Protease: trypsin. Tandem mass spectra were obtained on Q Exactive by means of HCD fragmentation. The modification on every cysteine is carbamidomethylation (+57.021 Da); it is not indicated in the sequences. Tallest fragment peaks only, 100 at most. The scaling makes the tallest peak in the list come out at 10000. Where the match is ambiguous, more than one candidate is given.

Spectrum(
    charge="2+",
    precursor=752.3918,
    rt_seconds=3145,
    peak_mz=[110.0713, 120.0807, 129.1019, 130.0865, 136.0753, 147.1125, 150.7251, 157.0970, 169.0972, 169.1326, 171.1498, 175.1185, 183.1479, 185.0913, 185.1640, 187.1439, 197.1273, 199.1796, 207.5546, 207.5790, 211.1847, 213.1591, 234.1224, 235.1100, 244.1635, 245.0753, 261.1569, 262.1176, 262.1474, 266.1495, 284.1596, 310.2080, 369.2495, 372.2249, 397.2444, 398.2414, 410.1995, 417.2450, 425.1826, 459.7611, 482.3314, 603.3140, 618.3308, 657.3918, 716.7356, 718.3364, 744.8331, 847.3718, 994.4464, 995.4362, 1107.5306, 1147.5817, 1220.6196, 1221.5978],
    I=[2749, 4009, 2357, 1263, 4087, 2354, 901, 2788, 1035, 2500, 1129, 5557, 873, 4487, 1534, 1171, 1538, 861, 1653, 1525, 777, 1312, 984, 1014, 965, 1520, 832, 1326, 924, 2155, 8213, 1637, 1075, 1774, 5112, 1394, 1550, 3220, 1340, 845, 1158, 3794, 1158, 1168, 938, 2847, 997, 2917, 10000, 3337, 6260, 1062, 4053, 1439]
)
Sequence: SPVLIFEDADIER 99%
PTMs: none | Molecular formula: C67H106N16O23 | Theoretical neutral mass: 1502.7617 Da | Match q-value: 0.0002
Assignments: 175.12 = y1, 417.25 = y3, 603.31 = y5, 718.34 = y6, 847.37 = y7, 994.45 = y8, 1107.53 = y9, 1220.62 = y10, 185.09 = b2, 284.16 = b3, 397.24 = b4, 657.39 = b6, 266.15 = b3-18, 157.10 = a2, 369.25 = a4, 169.13 = int(PV-28), 185.16 = int(VL-28), 197.13 = int(PV), 213.16 = int(VL), 245.08 = int(ED), 261.16 = int(IF), 120.08 = Imm-F